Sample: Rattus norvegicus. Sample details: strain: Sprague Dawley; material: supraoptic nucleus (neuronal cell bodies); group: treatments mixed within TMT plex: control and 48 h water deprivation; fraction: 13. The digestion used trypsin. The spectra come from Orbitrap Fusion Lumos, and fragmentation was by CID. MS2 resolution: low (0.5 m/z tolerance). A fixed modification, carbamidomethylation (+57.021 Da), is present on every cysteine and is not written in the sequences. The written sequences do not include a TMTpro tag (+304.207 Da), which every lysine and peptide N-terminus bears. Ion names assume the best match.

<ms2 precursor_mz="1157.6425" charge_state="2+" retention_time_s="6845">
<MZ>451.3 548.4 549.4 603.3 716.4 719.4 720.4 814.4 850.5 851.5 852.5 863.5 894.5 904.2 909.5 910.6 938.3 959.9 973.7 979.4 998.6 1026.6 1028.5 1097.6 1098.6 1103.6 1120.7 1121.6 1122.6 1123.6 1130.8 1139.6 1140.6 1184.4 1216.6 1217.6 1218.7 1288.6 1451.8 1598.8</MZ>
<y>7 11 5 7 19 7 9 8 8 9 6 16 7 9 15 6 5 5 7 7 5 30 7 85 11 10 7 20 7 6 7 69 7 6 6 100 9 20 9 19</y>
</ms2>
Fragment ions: y1 451.3; y4 894.5; y6 1120.7; y7 1217.6; y8 1288.6; y9 1451.8; y10 1598.8; b3 603.3; b4 716.4; b5 863.5; b6 1026.6; b7 1097.6; y6-NH3 1103.6; y12-H2O^2 904.2; a6 998.6; b7 M+1 1098.6; y7 M+1 1218.7
Call: GQLIFYAPPEWEQK (confident, 99%)
Mods: only the fixed ones | Chemical formula: C98[13C]14H166N20[15N]4O28 | Theoretical neutral mass: 2313.2654 Da | Share of listed intensity explained: 60% | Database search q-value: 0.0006 | Residues the ladder does not order: G1-L3, P9-E10, W11-Q13